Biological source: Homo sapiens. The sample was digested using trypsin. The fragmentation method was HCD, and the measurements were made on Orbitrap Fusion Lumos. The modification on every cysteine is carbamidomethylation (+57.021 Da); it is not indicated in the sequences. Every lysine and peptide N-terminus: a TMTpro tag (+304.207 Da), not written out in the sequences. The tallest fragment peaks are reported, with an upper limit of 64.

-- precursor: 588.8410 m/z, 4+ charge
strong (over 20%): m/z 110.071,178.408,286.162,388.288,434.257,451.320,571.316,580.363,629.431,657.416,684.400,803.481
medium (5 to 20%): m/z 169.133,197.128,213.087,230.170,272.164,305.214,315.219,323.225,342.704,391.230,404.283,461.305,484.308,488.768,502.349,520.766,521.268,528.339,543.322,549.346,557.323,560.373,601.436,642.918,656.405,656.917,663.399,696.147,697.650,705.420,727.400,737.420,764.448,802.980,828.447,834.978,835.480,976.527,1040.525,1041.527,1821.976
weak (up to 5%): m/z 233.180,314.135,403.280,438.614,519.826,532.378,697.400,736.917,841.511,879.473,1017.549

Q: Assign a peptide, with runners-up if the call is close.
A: EHLPVKPDTM[Oxidation]EK [99%]

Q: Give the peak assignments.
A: 571.316 b2, 286.162 b2^2, 434.257 b1, 629.431 internal PVK, 684.400 b3, 451.320 y1, 803.481 y9-CH4SO^2 iso1, 110.071 imm H, 580.363 y2, 305.214 intact tag, 976.527 y6-CH4SO, 342.704 b3^2, 521.268 y6^2 iso1, 169.133 internal PV-CO, 1041.527 y6 iso1, 802.980 y9-CH4SO^2, 543.322 a2, 520.766 y6^2, 656.405 a3, 656.917 b6^2, 1040.525 y6, 764.448 y4-CH4SO, 834.978 y9^2, 213.087 internal PD, 727.400 y3, 391.230 b4^2, 488.768 y6-CH4SO^2, 197.128 internal PV, 828.447 y4, 663.399 y3-CH4SO, 841.511 internal PVKPD, 314.135 internal PDT, 532.378 internal VK, 879.473 y5-CH4SO, 736.917 y7^2

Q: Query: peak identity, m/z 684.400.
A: m/z 684.400 = b3; the first 3 residues (EHL), charge 1+.

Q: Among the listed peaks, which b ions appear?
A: b1, b2, b3, b4 and b6.

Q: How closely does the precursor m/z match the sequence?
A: Computed m/z 588.8408, giving +0.4 ppm error.